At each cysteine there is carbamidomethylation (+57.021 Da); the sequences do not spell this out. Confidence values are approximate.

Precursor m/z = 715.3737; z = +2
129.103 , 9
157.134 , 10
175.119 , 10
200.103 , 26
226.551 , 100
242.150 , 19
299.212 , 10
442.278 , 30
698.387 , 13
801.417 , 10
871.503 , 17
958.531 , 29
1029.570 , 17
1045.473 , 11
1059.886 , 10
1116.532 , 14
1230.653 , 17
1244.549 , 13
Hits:
#1 AQNSASGTSAIPLGR, 90%
Mods: none | Molecular formula: C58H100N20O22 | Calculated monoisotopic mass: 1428.7321 Da | Error: +0.5 ppm | Explained intensity: 40% | Bond coverage: 6 of 14 | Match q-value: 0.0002 | Source protein: NAD-binding protein (FOMPIDRAFT_1024125, S8E8I2) | Location: 235-249 | Precursor neutral mass: 1428.733 Da
Annotation: 175.119 is y1; 200.103 is b2; 442.278 is y4; 871.503 is y9; 958.531 is y10; 1029.570 is y11; 1230.653 is y13

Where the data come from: The biological source of the sample is Fomitopsis pinicola. Enzyme used for proteolysis: trypsin. Mass spectrometer used: Orbitrap Exploris 480.